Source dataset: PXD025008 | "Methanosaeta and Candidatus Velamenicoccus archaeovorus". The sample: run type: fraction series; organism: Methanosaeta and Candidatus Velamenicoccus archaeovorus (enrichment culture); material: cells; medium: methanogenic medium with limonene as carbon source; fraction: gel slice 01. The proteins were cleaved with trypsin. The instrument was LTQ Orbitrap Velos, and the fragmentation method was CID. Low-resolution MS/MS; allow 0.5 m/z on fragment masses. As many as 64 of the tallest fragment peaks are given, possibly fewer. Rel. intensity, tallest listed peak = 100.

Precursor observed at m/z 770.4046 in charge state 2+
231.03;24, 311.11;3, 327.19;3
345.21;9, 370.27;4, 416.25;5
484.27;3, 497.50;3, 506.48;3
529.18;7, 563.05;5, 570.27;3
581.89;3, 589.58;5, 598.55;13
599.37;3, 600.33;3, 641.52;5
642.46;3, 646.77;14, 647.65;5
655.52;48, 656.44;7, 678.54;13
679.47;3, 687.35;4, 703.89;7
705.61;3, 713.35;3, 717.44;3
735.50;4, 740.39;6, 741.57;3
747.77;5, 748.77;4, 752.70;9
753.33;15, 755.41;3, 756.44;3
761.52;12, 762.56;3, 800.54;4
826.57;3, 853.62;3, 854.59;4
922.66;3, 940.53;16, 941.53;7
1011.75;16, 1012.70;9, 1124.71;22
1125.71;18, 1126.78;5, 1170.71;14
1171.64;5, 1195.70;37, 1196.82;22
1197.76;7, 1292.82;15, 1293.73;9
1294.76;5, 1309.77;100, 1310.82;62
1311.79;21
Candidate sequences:
* ALGKPTGDLSALANPD	confident
Modified residues: none; Elemental formula: C66H110N18O24; Mass error: +0.4 ppm; Share of listed intensity explained: 75%; Bond coverage: 9 of 15
Peak labels: y2+ (231.03), y3-H2O+ (327.19), y3+ (345.21), b4+ (370.27), y4+ (416.25), y5+ (529.18), b13++ (598.55), y6+ (600.33), b14++ (655.52), y14++ (678.54), y7+ (687.35), b8+ (740.39), b8+ iso1 (741.57), parent-H2O++ (761.52), y8+ (800.54), b9+ (853.62), b10-H2O+ (922.66), b10+ (940.53), b10+ iso1 (941.53), b11+ (1011.75), b11+ iso1 (1012.70), b12+ (1124.71), b12+ iso1 (1125.71), y12+ (1170.71), y12+ iso1 (1171.64), b13+ (1195.70), b13+ iso1 (1196.82), b14-NH3+ (1292.82), b14-NH3+ iso1 (1293.73), b14+ (1309.77), b14+ iso1 (1310.82)